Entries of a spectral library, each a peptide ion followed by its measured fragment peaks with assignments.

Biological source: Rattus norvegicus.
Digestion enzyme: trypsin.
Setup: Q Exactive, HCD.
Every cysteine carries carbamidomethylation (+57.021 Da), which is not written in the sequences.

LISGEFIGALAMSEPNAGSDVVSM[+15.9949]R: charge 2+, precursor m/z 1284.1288
```
[274.103,103] (SGE internal);
[387.188,104] (ISGE internal);
[409.186,221] (y3);
[421.172,175] (SGEF internal);
[500.271,97] (b5);
[508.255,115] (y4);
[516.244,103];
[534.256,329];
[602.320,101];
[607.323,162] (y5);
[619.345,127] (a6);
[629.330,124] (b6-H2O);
[647.340,405] (b6);
[662.314,133];
[757.388,91];
[760.425,132] (b7);
[775.399,269];
[846.434,111];
[866.403,142] (y8);
[888.483,287] (b9);
[959.517,146];
[1001.567,119] (b10);
[1072.601,129] (b11);
[1084.538,512] (y11-CH4SO);
[1148.537,999] (y11);
[1213.579,104] (y12-CH4SO);
[1277.579,205] (y12);
[1300.613,257] (y13-CH4SO);
[1364.611,482] (y13);
[1431.654,251] (y14-CH4SO);
[1495.653,400] (y14);
[1502.692,322] (y15-CH4SO);
[1566.689,507] (y15);
[1615.777,162] (y16-CH4SO);
[1679.773,260] (y16);
[1743.837,326] (y18-CH4SO);
[1750.813,113] (y17);
[1807.841,485] (y18);
[1809.796,134];
[1920.921,106] (y19)
```
Conf.: confident